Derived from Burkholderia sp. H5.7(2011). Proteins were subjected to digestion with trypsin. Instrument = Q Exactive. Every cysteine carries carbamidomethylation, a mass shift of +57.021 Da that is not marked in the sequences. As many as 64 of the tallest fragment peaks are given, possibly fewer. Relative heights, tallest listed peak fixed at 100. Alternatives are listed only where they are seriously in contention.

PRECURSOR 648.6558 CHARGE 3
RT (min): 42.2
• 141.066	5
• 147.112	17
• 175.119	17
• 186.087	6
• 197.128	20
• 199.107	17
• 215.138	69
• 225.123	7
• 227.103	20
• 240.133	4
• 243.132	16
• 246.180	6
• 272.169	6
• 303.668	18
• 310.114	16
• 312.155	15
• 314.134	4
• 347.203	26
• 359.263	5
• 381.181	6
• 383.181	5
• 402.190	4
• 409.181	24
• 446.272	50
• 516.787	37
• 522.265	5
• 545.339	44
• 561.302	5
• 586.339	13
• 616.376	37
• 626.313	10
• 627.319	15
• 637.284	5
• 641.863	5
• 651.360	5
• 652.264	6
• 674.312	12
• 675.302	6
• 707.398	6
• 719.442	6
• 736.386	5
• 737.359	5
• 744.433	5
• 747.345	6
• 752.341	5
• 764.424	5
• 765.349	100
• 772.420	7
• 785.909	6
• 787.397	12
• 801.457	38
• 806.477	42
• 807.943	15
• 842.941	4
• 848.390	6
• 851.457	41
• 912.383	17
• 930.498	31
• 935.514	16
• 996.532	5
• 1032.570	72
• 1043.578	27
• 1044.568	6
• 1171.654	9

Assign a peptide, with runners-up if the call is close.
GDHVIDAGM[Oxidation]PESFNVLVK (near certain, 99%)

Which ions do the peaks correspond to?
765.349 -> b8 | 1032.570 -> y9 | 806.477 -> y7 | 516.787 -> y9^2+ | 409.181 -> b4 | 147.112 -> y1 | 912.383 -> b9 | 935.514 -> y8 | 310.114 -> b3 | 627.319 -> precursor-64^3+ | 674.312 -> internal PESFNV | 848.390 -> b9-64 | 747.345 -> b8-18 | 719.442 -> y6 | 246.180 -> y2 | 383.181 -> b8^2+ | 737.359 -> a8 | 522.265 -> b5 | 359.263 -> y3 | 314.134 -> internal PES

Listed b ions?
b3, b4, b5, b8 and b9.

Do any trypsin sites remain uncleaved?
No missed sites.

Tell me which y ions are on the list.
y1, y2, y3, y6, y7, y8 and y9.